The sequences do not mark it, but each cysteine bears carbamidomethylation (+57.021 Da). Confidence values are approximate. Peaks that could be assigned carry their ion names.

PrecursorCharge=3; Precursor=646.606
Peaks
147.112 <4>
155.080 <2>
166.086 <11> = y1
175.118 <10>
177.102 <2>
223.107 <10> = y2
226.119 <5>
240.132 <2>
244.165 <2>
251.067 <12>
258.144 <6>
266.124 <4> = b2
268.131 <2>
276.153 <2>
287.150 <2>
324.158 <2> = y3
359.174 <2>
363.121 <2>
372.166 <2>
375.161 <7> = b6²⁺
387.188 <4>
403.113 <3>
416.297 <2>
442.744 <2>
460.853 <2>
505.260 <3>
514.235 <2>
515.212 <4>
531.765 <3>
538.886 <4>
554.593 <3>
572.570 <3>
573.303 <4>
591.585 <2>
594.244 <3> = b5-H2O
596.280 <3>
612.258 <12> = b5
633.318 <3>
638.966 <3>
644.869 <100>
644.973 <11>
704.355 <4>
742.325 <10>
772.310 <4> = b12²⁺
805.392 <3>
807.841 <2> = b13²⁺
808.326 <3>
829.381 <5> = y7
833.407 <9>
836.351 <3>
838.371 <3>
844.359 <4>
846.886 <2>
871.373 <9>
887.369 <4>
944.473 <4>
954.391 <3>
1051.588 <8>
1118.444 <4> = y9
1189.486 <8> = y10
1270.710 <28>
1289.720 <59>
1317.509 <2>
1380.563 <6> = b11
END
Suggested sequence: HQCSVHAECRDYATGF 99%
Modified residues: only the fixed ones; Formula: C80H116N26O27S2; Intensity explained: 18%; Bonds covered: 10 of 15; Protein match: Nidogen-1 (NID1, P14543); Taxon: Homo sapiens; Measured neutral mass: 1936.796 Da; Peptide ends: one end was not made by the enzyme; Order taken from the database: H1-Q2, C3-V5, E8-C9, R10-D11

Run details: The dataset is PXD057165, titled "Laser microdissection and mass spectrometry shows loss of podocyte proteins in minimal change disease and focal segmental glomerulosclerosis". The sample was obtained from Homo sapiens. The sample: material: kidney glomeruli (laser-microdissected, FFPE biopsy); clinical group: membranous nephropathy. For digestion, trypsin was used. Measured on Q Exactive.